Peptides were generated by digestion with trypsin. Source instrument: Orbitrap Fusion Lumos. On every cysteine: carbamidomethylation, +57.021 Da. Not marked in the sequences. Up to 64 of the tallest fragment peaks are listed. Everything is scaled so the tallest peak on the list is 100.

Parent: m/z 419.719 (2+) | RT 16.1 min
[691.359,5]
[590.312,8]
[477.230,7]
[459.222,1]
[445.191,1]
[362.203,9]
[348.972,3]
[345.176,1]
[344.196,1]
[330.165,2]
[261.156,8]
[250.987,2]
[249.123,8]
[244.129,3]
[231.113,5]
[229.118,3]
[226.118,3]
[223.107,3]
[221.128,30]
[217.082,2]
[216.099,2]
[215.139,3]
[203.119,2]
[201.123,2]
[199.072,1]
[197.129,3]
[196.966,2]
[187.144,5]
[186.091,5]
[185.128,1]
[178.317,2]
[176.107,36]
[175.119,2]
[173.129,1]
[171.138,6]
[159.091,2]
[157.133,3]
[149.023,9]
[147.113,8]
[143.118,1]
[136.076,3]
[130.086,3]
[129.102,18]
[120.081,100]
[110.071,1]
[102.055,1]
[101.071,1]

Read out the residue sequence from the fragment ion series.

In neutral form, the 2+ precursor at m/z 419.719 has a mass of 837.423 Da.

Beginning at water plus a proton (19.018), read the y ions from the C-terminus:
y1 147.113: +128.095 = K
y2 261.156: +114.043 = N
y 590.312: +329.156 = a gap, left open
y 691.359: +101.047 = T
The gap from the last y ion to the whole peptide (MH+) is 147.07, which corresponds to F

We read the b series from the N-terminus, starting from a proton (1.007):
b2 249.123: +248.116 = possibly F + T (order not shown)
b3 362.203: +113.080 = L/I
b4 477.230: +115.027 = D
Last b ion to whole peptide (MH+, less water): 343.19 = a gap, left open

Across the two ladders, b 477.230 to the complement of y 261.156: 101.05 = T

Peptide matched to the spectrum: FTLDTNK, computed mass 837.423 Da. Note that the steps do not separate L from I.

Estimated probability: 0.99
Fragment ions: {"120.081": "imm(F)", "221.128": "a2+", "129.102": "y1-H2O+", "362.203": "b3+", "261.156": "y2+", "147.113": "y1+", "249.123": "b2+", "590.312": "y5+", "477.230": "b4+", "187.144": "internal TL-CO", "231.113": "b2-H2O+", "691.359": "y6+", "244.129": "y2-NH3+", "215.139": "internal TL", "130.086": "y1-NH3+", "229.118": "internal LD", "197.129": "internal TL-H2O", "330.165": "internal TLD", "216.099": "internal TN", "201.123": "internal LD-CO", "217.082": "internal DT", "345.176": "y3-NH3+", "344.196": "b3-H2O+", "199.072": "internal DT-H2O", "459.222": "b4-H2O+"}